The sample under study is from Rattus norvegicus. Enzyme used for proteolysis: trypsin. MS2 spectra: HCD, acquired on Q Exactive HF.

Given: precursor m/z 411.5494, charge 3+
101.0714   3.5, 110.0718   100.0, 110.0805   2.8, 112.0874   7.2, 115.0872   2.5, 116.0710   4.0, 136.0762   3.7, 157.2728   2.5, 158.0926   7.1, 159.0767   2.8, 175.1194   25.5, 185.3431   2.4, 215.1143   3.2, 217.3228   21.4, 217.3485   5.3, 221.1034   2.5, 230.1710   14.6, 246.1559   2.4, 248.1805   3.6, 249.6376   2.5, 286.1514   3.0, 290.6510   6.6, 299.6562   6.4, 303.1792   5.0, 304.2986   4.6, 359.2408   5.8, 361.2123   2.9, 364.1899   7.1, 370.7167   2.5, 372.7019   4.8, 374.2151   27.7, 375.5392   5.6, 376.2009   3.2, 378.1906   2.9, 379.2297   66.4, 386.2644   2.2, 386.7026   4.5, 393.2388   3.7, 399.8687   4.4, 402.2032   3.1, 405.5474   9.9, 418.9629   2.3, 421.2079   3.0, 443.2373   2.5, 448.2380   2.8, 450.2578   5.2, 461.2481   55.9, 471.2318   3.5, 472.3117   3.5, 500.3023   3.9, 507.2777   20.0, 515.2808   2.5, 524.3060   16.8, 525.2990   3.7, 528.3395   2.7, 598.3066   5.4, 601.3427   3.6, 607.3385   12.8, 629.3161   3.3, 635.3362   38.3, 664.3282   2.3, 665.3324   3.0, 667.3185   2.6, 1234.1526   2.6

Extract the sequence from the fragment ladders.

The 3+ precursor at m/z 411.5494 corresponds to a neutral mass of 1231.626 Da.

y ladder, starting at 19.018 for water plus a proton, read from the C-terminus:
y1 175.1194: +156.1016 = R
y? 303.1792: +128.0598 = a gap that could be Q, or A + G
y? 374.2151: +71.0359 = A
y? 461.2481: +87.0330 = S
y? 598.3066: +137.0585 = H
Difference between MH+ and the last y ion: 634.33 = a gap (residues unknown)

Starting from a proton (1.007), the b series reads from the N-terminus:
b1 393.2388: +392.2315 = Y with the terminal +229.16
b2 450.2578: +57.0190 = G
b3 507.2777: +57.0199 = G
b4 635.3362: +128.0585 = Q

Combined: (tmt)-YGGQHSA{128.0598}R. These steps give only the mass of each gap.

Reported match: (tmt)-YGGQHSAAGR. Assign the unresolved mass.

Gap 128.0598 -> AG (128.059)
Total: 1231.626 Da calculated, 1231.626 Da from the precursor.

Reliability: 99%
Fragment ions: {"H immonium": 110.0718, "y(5)": 461.2481, "b(4)": 635.3362, "y(4)": 374.2151, "y(1)": 175.1194, "b(3)": 507.2777, "intact tag": 230.1710, "a(4)": 607.3385, "p-H2O³⁺": 405.5474, "R-NH3 immonium": 112.0874, "y(1)-NH3": 158.0926, "y(6)-H2O²⁺": 290.6510, "y(6)²⁺": 299.6562, "y(6)": 598.3066, "b(2)": 450.2578, "y(3)": 303.1792, "b(5)²⁺": 386.7026, "Y immonium": 136.0762, "b(1)": 393.2388, "Q immonium": 101.0714, "y(2)-NH3": 215.1143, "y(3)-NH3": 286.1514, "b(6)-H2O²⁺": 421.2079, "b(5)-NH3²⁺": 378.1906, "int(SA)": 159.0767, "y(5)-H2O": 443.2373}